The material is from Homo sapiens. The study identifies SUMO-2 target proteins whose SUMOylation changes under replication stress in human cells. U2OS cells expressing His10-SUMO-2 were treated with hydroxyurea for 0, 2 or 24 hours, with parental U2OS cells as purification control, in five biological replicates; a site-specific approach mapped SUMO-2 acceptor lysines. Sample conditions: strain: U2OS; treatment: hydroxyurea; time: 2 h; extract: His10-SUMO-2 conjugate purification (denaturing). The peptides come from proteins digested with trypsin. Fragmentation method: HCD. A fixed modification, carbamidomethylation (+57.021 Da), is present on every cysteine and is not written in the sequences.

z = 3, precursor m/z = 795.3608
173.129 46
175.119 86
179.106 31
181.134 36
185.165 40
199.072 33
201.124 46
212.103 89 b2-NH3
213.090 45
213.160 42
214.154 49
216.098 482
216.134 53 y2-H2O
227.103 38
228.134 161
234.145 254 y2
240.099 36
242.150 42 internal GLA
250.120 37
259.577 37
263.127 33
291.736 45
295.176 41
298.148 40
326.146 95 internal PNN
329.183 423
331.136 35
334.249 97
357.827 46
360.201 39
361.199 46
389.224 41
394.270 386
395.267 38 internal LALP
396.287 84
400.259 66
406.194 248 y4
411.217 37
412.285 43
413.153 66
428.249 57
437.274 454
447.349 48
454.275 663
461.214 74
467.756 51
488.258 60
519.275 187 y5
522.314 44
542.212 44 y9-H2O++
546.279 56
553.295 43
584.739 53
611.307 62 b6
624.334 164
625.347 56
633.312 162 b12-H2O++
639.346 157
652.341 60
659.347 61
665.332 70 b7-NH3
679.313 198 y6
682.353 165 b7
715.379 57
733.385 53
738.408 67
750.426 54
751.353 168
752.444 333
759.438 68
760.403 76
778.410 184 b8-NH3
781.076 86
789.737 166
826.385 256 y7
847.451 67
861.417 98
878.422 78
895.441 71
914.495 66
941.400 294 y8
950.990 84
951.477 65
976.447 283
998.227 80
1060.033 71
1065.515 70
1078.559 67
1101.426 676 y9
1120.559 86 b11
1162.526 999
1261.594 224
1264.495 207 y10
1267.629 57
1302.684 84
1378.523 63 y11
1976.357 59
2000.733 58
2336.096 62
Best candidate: [Carbamyl]-KGPDGLALPNNYCDFCLGDSK [99%]
Molecular formula: C101H154N28O35S2; Mass error: +1.4 ppm; Bond coverage: 11 of 20; Stretches of unproven order: K1-L6, L8-N10, G18-D19, S20-K21